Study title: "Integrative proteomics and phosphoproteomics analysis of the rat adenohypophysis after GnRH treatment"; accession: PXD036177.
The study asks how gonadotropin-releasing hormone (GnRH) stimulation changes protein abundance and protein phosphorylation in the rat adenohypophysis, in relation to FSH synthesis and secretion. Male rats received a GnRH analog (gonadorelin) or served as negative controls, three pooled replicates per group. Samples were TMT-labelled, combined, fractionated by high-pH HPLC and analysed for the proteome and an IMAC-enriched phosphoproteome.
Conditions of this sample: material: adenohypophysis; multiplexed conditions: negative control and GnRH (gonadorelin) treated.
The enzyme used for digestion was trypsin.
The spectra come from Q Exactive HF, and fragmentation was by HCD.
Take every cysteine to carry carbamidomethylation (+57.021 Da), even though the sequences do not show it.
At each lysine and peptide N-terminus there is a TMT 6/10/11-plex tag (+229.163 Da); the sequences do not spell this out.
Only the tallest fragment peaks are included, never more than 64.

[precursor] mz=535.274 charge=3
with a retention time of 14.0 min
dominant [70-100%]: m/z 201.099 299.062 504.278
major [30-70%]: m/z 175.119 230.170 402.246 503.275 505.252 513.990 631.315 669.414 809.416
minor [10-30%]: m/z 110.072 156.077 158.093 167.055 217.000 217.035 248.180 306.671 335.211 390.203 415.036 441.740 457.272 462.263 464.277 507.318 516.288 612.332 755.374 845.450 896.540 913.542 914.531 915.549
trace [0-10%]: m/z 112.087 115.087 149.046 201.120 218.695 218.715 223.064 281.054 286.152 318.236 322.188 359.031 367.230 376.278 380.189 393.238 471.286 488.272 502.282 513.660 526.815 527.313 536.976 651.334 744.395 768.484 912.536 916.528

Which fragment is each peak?
175.119 = y1 +R, 402.246 = y3 +IN, 516.288 = y4 +N, 631.315 = y5 +D, 744.395 = y6 +L, 845.450 = y7 +T, 367.230 = b1 +H, 612.332 = b4 +STG, 306.671 = b4++, 380.189 = b5++ +M[Oxidation], 158.093 = y1-NH3, 527.313 = a3, 110.072 = imm(H), 112.087 = imm(R-NH3), 230.170 = intact tag

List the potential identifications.
HSTGM[Oxidation]TLDNINR (99%)